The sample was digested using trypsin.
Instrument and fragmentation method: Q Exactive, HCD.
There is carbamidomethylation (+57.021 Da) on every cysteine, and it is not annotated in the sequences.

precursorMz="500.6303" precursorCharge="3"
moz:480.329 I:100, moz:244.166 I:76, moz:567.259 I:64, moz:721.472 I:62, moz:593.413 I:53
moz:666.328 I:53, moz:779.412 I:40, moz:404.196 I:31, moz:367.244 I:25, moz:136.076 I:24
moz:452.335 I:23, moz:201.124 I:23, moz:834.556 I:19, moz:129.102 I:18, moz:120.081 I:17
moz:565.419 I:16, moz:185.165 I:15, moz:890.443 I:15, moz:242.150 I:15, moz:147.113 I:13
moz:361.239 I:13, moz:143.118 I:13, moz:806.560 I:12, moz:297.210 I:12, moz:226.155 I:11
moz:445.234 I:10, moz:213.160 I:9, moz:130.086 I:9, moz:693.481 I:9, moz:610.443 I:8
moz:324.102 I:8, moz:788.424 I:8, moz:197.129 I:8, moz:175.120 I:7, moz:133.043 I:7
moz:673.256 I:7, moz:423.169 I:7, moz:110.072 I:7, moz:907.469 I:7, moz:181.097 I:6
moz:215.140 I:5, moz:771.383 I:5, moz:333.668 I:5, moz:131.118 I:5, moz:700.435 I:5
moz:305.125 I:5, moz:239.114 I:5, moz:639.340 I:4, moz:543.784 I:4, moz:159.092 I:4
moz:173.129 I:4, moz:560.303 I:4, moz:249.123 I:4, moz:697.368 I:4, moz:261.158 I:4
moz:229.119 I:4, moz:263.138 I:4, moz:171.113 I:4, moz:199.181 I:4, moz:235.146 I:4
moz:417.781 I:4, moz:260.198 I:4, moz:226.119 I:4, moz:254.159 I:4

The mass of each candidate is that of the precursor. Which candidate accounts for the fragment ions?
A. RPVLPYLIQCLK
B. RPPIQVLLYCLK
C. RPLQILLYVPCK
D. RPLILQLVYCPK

RPLILQLVYCPK, candidate D. Matched ions (b and y): 3 for A, 3 for B, 11 for C and 17 for D.

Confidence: secure
Fragment annotation: 147.113 -> y1+; 244.166 -> y2+; 404.196 -> y3+; 567.259 -> y4+; 666.328 -> y5+; 333.668 -> y5++; 779.412 -> y6+; 907.469 -> y7+; 254.159 -> b2+; 367.244 -> b3+; 480.329 -> b4+; 593.413 -> b5+; 297.210 -> b5++; 721.472 -> b6+; 361.239 -> b6++; 834.556 -> b7+; 417.781 -> b7++; 129.102 -> y1-H2O+; 130.086 -> y1-NH3+; 226.155 -> y2-H2O+; 890.443 -> y7-NH3+; 175.120 -> b3-H2O++; 452.335 -> a4+; 565.419 -> a5+; 693.481 -> a6+; 806.560 -> a7+; 185.165 -> int LV-CO; 213.160 -> int LV; 235.146 -> int VY-CO; 242.150 -> int LQ; 263.138 -> int VY; 324.102 -> int YC; 423.169 -> int VYC; 133.043 -> imm(C(cam)); 136.076 -> imm(Y)